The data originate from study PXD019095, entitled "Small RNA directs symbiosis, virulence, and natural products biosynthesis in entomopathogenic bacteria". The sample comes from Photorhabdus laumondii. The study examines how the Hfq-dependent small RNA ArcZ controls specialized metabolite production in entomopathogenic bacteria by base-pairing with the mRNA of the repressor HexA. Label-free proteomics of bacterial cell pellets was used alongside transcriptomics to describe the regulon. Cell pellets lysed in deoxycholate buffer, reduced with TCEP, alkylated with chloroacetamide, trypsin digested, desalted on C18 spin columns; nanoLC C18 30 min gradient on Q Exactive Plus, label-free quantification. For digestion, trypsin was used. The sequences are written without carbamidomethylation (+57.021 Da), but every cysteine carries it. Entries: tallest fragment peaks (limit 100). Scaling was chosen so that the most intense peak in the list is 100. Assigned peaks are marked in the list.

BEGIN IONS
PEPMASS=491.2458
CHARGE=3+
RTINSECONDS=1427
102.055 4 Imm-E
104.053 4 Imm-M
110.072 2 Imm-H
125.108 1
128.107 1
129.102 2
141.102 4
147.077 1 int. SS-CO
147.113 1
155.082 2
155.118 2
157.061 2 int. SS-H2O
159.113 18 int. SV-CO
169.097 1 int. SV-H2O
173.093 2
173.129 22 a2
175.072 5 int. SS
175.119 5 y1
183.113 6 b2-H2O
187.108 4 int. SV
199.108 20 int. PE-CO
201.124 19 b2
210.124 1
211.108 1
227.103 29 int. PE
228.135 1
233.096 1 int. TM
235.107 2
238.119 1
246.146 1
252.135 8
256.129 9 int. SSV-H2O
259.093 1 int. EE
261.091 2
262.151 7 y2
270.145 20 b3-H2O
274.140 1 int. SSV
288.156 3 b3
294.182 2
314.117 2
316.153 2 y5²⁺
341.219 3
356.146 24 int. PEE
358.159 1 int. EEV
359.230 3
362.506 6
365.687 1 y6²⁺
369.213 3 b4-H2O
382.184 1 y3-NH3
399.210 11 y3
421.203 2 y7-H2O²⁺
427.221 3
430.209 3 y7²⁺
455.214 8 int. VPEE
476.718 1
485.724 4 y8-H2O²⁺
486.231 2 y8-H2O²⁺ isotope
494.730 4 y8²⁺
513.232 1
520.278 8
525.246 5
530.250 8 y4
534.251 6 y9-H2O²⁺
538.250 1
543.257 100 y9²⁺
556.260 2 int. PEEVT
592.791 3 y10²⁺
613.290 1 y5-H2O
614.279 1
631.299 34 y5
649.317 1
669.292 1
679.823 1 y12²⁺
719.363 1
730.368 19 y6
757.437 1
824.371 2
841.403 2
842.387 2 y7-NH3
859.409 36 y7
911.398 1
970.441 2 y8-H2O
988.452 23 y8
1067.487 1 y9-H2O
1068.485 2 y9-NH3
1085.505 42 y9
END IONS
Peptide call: ISSVPEEVTMHSR
Match confidence: 0.99
Lower-ranked matches: none found
PTMs: none
Calculated monoisotopic mass: 1470.7137 Da
Precursor mass error: +1.3 ppm
Intensity explained: 87%
Species: Photorhabdus laumondii
Observed mass: 1470.716 Da
Order not fixed by the main ion series: none